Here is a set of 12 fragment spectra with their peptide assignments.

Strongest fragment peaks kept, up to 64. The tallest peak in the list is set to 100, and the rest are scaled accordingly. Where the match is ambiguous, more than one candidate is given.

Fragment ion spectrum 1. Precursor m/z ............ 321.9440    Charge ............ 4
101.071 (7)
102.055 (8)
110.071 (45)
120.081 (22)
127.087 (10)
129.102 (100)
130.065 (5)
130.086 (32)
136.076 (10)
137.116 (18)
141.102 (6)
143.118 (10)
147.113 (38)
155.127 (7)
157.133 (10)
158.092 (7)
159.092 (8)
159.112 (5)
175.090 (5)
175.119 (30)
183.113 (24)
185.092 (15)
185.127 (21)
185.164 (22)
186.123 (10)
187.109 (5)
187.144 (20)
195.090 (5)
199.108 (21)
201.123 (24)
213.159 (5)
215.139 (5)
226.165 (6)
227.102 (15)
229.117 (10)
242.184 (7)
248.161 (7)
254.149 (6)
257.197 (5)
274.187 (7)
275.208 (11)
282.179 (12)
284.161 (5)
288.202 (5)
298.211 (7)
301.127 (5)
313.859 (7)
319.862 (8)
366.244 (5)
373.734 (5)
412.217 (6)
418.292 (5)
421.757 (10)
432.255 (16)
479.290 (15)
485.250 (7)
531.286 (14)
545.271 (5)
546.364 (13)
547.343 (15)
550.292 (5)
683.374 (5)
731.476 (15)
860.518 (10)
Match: VLDPEGKGTIKK
Certainty: firm, 99%
Alternative assignments: none in contention
Elemental formula: C57H101N15O18
Calculated monoisotopic mass: 1283.7449 Da
Precursor mass error: +1.5 ppm
Annotated peaks:
y1 147.113
y2 275.208
y5 546.364
y7 731.476
y7 2+ 366.244
y8 860.518
y9 2+ 479.290
y9 3+ 319.862
b2 213.159
y1-H2O 129.102
y1-NH3 130.086
y2-H2O 257.197
y8-H2O 2+ 421.757
a2 185.164
int PEGK 412.217
imm(E) 102.055

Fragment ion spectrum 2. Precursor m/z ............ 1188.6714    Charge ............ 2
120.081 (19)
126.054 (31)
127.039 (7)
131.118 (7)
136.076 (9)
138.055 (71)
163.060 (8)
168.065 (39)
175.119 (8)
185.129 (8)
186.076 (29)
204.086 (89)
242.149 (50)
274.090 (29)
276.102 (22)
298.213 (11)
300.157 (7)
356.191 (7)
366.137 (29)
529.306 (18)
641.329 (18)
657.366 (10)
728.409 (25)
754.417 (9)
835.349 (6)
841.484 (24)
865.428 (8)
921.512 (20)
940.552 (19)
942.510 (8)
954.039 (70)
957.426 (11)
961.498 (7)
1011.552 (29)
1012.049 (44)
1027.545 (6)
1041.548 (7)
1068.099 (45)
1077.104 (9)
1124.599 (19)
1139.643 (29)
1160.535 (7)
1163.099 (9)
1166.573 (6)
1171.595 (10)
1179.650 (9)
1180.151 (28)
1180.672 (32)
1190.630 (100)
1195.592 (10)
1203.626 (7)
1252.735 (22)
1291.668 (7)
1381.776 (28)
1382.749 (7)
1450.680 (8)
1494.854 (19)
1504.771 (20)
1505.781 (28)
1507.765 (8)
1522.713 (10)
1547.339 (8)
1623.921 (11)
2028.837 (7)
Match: LQLN(deam)GNLQLELAQVLAQERPK
Certainty: firm, 98%
Alternative assignments: none in contention
Elemental formula: C104H178N30O33
Calculated monoisotopic mass: 2375.3173 Da
Precursor mass error: +4.6 ppm
Annotated peaks:
y4 529.306
y5 657.366
y6 728.409
y7 841.484
y8 940.552
y10 1139.643
y11 1252.735
y12 1381.776
y13 1494.854
y17 2+ 954.039
y18 2+ 1011.552
y19 2+ 1068.099
b2 242.149
b6 641.329
b7 754.417
b10 1124.599
b8-NH3 865.428
b12-NH3 1291.668
precursor-H2O 2+ 1179.650
precursor-NH3 2+ 1180.151
int NLQ 356.191
y18 2+ isotope 1012.049

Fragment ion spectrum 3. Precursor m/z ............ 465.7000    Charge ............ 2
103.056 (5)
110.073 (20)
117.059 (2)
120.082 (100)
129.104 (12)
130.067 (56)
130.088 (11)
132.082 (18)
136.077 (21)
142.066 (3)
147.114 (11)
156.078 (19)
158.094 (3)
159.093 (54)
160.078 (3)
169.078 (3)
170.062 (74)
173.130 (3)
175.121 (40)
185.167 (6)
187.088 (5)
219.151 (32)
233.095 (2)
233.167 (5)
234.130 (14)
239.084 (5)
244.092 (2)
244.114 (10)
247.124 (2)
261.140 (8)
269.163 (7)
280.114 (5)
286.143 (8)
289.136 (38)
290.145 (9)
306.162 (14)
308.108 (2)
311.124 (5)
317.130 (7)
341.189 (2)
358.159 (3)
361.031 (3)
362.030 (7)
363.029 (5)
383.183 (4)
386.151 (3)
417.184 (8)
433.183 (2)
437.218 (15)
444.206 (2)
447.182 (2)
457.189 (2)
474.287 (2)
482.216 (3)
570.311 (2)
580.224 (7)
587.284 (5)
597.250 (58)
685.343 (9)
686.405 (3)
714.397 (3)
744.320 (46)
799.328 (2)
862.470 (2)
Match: WFC(cam)FDR
Certainty: good, 90%
Alternative assignments: none in contention
Elemental formula: C44H55N11O10S
Calculated monoisotopic mass: 929.3854 Da
Precursor mass error: +0.0 ppm
Annotated peaks:
y1 175.121
y2 290.145
y3 437.218
y4 597.250
y5 744.320
y1-NH3 158.094
y4-NH3 580.224
a2 306.162
precursor-NH3 2+ 457.189
int FC(cam)-CO 280.114
int FC(cam) 308.108
imm(F) 120.082
imm(W) 159.093

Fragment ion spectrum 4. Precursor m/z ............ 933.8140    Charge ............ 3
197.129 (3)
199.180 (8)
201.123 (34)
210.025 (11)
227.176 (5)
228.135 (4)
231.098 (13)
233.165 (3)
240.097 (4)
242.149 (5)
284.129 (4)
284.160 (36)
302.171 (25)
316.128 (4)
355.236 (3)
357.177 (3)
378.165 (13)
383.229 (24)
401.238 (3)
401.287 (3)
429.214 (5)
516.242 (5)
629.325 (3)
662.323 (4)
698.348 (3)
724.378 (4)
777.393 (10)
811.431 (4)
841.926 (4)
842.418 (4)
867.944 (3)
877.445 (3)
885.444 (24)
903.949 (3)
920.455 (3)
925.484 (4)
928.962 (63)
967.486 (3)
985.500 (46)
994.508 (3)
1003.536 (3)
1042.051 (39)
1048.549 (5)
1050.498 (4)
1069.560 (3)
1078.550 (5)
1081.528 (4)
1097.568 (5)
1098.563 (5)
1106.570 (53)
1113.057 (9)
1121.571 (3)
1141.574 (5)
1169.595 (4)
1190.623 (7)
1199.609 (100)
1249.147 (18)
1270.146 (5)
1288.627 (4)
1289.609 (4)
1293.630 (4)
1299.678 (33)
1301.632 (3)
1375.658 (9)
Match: TVTVWELISSEYFTAEQRQELLR via the M+1 peak
Certainty: good, 90%
Alternative assignments: none in contention
Elemental formula: C126H196N32O40
Calculated monoisotopic mass: 2797.4287 Da
Annotated peaks:
y3 401.287
y12 2+ 777.393
y13 2+ 841.926
y14 2+ 885.444
y15 2+ 928.962
y16 2+ 985.500
y17 2+ 1042.051
y18 2+ 1106.570
y19 2+ 1199.609
y20 2+ 1249.147
y21 2+ 1299.678
b2 201.123
b3 302.171
b4 401.238
y15-NH3 2+ 920.455
y18-H2O 2+ 1097.568
y19-H2O 2+ 1190.623
b3-H2O 284.160
b4-H2O 383.229
b6-H2O 698.348
b7-H2O 811.431
b10-H2O 1098.563
int LI-CO 199.180
int LI 227.176
int WE 316.128
int WEL 429.214
int TVWE 516.242

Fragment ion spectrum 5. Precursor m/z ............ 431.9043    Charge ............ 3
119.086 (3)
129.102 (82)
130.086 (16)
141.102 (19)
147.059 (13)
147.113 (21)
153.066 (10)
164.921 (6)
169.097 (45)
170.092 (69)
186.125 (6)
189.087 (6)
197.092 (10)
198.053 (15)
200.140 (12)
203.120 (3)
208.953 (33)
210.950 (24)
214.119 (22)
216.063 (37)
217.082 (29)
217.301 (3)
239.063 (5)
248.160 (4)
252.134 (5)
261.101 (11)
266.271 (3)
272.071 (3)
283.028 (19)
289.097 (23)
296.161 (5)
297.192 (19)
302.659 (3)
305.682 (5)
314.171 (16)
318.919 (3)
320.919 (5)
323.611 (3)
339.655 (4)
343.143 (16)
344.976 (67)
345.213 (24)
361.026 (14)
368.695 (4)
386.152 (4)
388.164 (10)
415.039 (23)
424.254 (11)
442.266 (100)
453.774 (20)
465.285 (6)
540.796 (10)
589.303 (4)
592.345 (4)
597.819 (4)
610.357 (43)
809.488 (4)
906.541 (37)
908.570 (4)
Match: (carb)-VNMPAKPAPPTK
Certainty: firm, 99%
Alternative assignments: none in contention
Elemental formula: C57H96N16O16S
Calculated monoisotopic mass: 1292.6911 Da
Precursor mass error: -0.0 ppm
Annotated peaks:
y1 147.113
y2 248.160
y3 345.213
y4 442.266
y6 610.357
y6 2+ 305.682
y8 809.488
y9 906.541
y9 2+ 453.774
b3 388.164
y1-H2O 129.102
y1-NH3 130.086
y4-H2O 424.254
y6-H2O 592.345
int PPT 296.161
int PAK 297.192
int NMP 343.143
int PAKPA 465.285

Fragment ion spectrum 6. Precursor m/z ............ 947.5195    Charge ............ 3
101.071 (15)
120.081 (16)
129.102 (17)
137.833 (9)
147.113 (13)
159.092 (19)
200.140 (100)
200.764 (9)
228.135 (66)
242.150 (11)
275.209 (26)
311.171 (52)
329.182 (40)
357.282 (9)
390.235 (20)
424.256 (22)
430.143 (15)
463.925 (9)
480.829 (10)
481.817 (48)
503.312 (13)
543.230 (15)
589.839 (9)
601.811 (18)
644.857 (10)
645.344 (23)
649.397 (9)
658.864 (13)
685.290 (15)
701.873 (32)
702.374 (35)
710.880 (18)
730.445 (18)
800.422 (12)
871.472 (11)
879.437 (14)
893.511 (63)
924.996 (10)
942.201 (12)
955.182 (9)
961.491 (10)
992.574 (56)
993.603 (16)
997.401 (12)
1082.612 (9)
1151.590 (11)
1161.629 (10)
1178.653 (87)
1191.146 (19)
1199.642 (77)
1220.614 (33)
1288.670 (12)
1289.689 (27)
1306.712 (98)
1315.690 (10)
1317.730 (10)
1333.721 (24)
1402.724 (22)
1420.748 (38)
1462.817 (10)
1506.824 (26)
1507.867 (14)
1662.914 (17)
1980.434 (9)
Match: NITLPHLESQSLSIQWVYNILDKK via the M+1 peak
Certainty: good, 90%
Alternative assignments: none in contention
Elemental formula: C130H207N33O38
Calculated monoisotopic mass: 2838.5280 Da
Annotated peaks:
y1 147.113
y2 275.209
y3 390.235
y4 503.312
y6 730.445
y7 893.511
y8 992.574
y9 1178.653
y9 2+ 589.839
y10 1306.712
y12 1506.824
y20 2+ 1199.642
y22 3+ 871.472
b2 228.135
b3 329.182
b11 1220.614
b12 1333.721
b13 1420.748
b13 2+ 710.880
y1-H2O 129.102
y9-NH3 1161.629
y10-NH3 1289.689
y10-H2O 2+ 644.857
y10-NH3 2+ 645.344
y20-NH3 2+ 1191.146
b3-H2O 311.171
b4-H2O 424.256
b11-H2O 2+ 601.811
b12-H2O 1315.690
b13-H2O 1402.724
b13-H2O 2+ 701.873
b13-NH3 2+ 702.374
a2 200.140
int IQ 242.150
imm(Q) 101.071
imm(W) 159.092

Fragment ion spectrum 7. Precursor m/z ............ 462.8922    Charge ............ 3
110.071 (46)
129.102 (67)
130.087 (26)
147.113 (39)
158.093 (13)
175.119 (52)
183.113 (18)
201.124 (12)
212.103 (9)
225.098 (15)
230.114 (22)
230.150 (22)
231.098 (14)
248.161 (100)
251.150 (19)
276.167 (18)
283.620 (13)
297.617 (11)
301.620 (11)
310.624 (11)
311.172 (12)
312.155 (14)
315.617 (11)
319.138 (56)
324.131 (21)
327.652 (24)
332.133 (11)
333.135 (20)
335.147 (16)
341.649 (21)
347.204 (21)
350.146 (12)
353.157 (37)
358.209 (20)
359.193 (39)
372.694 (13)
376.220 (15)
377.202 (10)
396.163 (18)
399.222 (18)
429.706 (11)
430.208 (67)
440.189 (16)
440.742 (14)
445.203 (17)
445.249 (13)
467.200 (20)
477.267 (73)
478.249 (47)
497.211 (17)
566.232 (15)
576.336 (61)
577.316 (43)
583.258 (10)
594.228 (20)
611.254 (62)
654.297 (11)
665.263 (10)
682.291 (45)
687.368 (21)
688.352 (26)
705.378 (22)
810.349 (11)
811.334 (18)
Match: SQHSGNAQ(deam)VTQTK
Certainty: good, 90%
Alternative assignments: SQHSGNAQVTQ(deam)TK [speculative, 10%]
Elemental formula: C55H91N19O23
Calculated monoisotopic mass: 1385.6535 Da
Precursor mass error: +0.9 ppm
Annotated peaks for the first candidate:
y1 147.113
y2 248.161
y3 376.220
y4 477.267
y5 576.336
y6 705.378
b3 353.157
b4 440.189
b5 497.211
b6 611.254
b7 682.291
b7 2+ 341.649
b8 811.334
y1-H2O 129.102
y1-NH3 130.087
y2-H2O 230.150
y3-H2O 358.209
y3-NH3 359.193
y6-H2O 687.368
y6-NH3 688.352
b3-H2O 335.147
b6-NH3 594.228
b6-NH3 2+ 297.617
b7-NH3 665.263
b7-NH3 2+ 333.135
a6 583.258
a7 654.297
int VT-H2O 183.113
int VT 201.124
int TQ-H2O 212.103
int HS 225.098
int TQ 230.114
int HSGN 396.163
imm(H) 110.071

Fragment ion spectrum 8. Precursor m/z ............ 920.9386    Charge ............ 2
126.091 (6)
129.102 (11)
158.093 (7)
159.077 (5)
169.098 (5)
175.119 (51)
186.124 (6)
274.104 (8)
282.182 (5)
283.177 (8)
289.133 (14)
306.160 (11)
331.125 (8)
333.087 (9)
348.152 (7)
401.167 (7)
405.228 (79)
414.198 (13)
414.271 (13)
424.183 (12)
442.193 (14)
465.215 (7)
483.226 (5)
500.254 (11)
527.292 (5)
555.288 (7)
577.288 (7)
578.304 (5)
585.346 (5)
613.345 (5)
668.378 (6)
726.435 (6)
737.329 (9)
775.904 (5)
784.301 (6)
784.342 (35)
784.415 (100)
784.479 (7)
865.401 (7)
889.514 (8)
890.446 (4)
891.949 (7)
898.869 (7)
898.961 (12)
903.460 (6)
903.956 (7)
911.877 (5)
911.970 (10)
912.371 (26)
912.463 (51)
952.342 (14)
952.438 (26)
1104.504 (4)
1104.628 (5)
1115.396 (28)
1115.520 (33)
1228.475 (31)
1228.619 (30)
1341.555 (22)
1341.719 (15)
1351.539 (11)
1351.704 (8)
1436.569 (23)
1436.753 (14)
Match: (carb)-VGDGKILYSQC(cam)GDVMR
Certainty: good, 90%
Alternative assignments: none in contention
Elemental formula: C76H125N23O26S2
Calculated monoisotopic mass: 1839.8608 Da
Precursor mass error: +1.0 ppm
Annotated peaks:
y1 175.119
y2 306.160
y3 405.228
y1-NH3 158.093
y2-NH3 289.133
b5-NH3 483.226

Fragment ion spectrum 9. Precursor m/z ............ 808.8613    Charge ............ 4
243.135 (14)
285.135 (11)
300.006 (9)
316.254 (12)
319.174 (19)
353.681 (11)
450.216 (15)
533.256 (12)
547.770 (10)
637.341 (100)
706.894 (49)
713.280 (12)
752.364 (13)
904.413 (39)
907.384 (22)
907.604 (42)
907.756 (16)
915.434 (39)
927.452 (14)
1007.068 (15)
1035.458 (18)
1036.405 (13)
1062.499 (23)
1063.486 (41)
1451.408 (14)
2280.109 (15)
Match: ELFEFHFMQTDPNWSNFFYDPQQHK
Certainty: good, 90%
Alternative assignments: none in contention
Elemental formula: C152H198N36O42S
Calculated monoisotopic mass: 3231.4185 Da
Precursor mass error: -0.7 ppm
Annotated peaks:
y5 637.341
y5 2+ 319.174
y6 752.364
y7 915.434
y8 1062.499
y14 2+ 904.413
b2 243.135
int FH 285.135

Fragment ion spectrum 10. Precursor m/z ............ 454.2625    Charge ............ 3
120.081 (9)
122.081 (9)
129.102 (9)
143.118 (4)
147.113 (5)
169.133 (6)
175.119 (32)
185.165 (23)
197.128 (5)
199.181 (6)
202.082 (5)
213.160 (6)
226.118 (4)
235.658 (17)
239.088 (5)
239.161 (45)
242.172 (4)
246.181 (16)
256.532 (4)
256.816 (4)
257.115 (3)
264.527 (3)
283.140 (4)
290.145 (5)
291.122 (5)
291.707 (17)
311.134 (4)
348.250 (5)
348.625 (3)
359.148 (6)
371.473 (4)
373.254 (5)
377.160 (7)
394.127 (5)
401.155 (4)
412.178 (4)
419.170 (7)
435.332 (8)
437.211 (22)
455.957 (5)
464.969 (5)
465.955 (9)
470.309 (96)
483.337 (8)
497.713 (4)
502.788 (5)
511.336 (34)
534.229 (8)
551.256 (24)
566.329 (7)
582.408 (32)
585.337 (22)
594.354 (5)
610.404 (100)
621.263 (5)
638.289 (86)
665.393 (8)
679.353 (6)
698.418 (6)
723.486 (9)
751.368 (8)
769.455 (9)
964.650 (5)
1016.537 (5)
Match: GLRLAVISNFDR
Certainty: firm, 99%
Alternative assignments: none in contention
Elemental formula: C60H101N19O17
Calculated monoisotopic mass: 1359.7623 Da
Precursor mass error: +2.5 ppm
Annotated peaks:
y1 175.119
y2 290.145
y3 437.211
y4 551.256
y5 638.289
y6 751.368
b5 511.336
b6 610.404
b7 723.486
y4-NH3 534.229
y5-NH3 621.263
y5-NH3 2+ 311.134
y9-H2O 1016.537
a2 143.118
a5 483.337
a6 582.408
int VI-CO 185.165
int SN 202.082
int VI 213.160
imm(F) 120.081

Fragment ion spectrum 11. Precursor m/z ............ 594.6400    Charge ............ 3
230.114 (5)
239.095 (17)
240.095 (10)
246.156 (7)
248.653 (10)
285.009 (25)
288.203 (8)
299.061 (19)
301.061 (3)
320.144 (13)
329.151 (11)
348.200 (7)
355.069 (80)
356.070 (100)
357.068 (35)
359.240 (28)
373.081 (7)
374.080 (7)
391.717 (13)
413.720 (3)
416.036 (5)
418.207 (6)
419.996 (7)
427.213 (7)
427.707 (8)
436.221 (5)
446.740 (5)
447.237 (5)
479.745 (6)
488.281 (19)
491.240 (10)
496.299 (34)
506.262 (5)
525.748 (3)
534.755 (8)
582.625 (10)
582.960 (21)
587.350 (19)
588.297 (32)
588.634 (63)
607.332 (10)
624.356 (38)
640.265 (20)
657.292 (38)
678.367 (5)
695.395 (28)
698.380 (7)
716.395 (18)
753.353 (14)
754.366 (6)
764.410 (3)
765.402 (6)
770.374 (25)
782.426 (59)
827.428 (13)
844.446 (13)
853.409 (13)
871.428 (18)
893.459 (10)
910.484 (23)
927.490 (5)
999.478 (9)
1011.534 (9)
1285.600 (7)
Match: QQREDITQSAQHALR via the M+1 peak
Certainty: good, 90%
Alternative assignments: none in contention
Elemental formula: C72H121N27O26
Calculated monoisotopic mass: 1779.8976 Da
Annotated peaks:
y2 288.203
y3 359.240
y4 496.299
y4 2+ 248.653
y5 624.356
y6 695.395
y6 2+ 348.200
y7 782.426
y7 2+ 391.717
y8 910.484
y9 1011.534
b5 657.292
b5 2+ 329.151
b6 770.374
b7 871.428
b7 2+ 436.221
b8 999.478
b11 1285.600
y5-NH3 607.332
y6-NH3 678.367
y7-H2O 764.410
y7-NH3 765.402
y8-NH3 893.459
y8-H2O 2+ 446.740
y8-NH3 2+ 447.237
b2-NH3 240.095
b5-NH3 640.265
b5-H2O 2+ 320.144
b6-NH3 753.353
b7-H2O 853.409
b7-H2O 2+ 427.213
b7-NH3 2+ 427.707
b8-H2O 2+ 491.240
b9-H2O 2+ 534.755
precursor-H2O 3+ 588.297
precursor-NH3 3+ 588.634
int TQ 230.114

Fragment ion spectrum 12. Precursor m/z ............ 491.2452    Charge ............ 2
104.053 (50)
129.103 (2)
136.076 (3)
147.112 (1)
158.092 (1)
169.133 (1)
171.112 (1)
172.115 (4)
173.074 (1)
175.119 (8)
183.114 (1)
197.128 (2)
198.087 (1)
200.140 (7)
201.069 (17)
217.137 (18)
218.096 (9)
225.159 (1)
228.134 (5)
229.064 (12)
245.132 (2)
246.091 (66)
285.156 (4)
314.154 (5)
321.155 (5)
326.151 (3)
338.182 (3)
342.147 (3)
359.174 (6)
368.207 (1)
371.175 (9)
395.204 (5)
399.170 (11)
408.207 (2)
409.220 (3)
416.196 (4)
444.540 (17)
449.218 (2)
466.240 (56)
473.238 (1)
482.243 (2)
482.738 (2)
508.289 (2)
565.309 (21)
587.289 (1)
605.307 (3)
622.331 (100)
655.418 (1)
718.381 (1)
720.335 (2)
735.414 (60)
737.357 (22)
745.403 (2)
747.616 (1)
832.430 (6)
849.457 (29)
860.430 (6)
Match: MNLGVGAYR via the M+1 peak
Certainty: good, 90%
Alternative assignments: none in contention
Elemental formula: C42H69N13O12S
Calculated monoisotopic mass: 979.4909 Da
Annotated peaks:
y1 175.119
y2 338.182
y3 409.220
y4 466.240
y5 565.309
y6 622.331
y7 735.414
y7 2+ 368.207
y8 849.457
b2 246.091
b3 359.174
b4 416.196
y1-NH3 158.092
y2-NH3 321.155
y4-NH3 449.218
y6-NH3 605.307
y7-NH3 718.381
y8-NH3 832.430
b2-NH3 229.064
b3-NH3 342.147
b4-NH3 399.170
a2 218.096
precursor-NH3 2+ 482.243
int LG 171.112
int NL-CO 200.140
int NL 228.134
int NLG 285.156
imm(M) 104.053
imm(Y) 136.076

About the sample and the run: Source species: Homo sapiens. Digested with trypsin. The peptide ions were fragmented by HCD.